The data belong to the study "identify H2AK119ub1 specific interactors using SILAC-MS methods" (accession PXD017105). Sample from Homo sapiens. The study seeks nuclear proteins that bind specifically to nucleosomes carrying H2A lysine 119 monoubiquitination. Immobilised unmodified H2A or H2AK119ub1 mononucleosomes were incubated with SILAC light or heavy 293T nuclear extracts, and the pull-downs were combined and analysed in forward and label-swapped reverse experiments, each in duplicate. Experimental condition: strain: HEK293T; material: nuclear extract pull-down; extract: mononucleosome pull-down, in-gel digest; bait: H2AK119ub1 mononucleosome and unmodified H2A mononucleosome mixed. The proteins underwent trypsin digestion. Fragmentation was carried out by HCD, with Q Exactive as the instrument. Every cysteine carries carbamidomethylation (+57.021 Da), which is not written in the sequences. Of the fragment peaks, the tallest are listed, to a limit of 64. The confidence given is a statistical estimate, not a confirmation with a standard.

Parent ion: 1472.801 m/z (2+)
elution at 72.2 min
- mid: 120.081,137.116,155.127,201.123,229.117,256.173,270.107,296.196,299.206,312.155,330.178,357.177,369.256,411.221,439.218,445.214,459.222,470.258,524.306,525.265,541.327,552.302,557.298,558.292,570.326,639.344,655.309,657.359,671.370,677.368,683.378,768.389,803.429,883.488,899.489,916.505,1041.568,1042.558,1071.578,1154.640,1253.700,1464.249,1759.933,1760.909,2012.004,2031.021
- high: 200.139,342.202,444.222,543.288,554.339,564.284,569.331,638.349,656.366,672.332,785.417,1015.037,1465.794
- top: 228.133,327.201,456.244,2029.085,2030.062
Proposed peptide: NLVELSFLPGDTGK[Label:13C(6)15N(2)]PDVLSASLEGQLTK[Label:13C(6)15N(2)] (99%)
Chemical formula: C118[13C]12H214N28[15N]4O44
Theoretical neutral mass: 2943.5776 Da
Backbone bonds with an ion: 17 of 27
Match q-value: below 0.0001
Source protein: Protein RRP5 homolog (PDCD11, Q14690)
Residues: 1389-1416
Precursor neutral mass: 2943.587 Da
Fragment annotation: Imm-F at 120.081; y1-H2O at 137.116; y1 at 155.127; a2 at 200.139; int. LS at 201.123; b2 at 228.133; int. VE at 229.117; y2 at 256.173; int. PGD at 270.107; a3 at 299.206; int. PDV at 312.155; b3 at 327.201; int. LVE at 342.202; y3 at 369.256; b4-NH3 at 439.218; b4 at 456.244; b5-NH3 at 552.302; y5 at 554.339; int. PGDTGK[Label:13C(6)15N(2)] at 564.284; b5 at 569.331; b6-H2O at 638.349; b6-NH3 at 639.344; b6 at 656.366; y6 at 683.378; b7-H2O at 785.417; b7 at 803.429; y8 at 883.488; b8-NH3 at 899.489; b8 at 916.505; y20²⁺ at 1015.037; y10 at 1041.568; y21²⁺ at 1071.578; y11 at 1154.640; y12 at 1253.700; y14 at 1465.794; y20 at 2029.085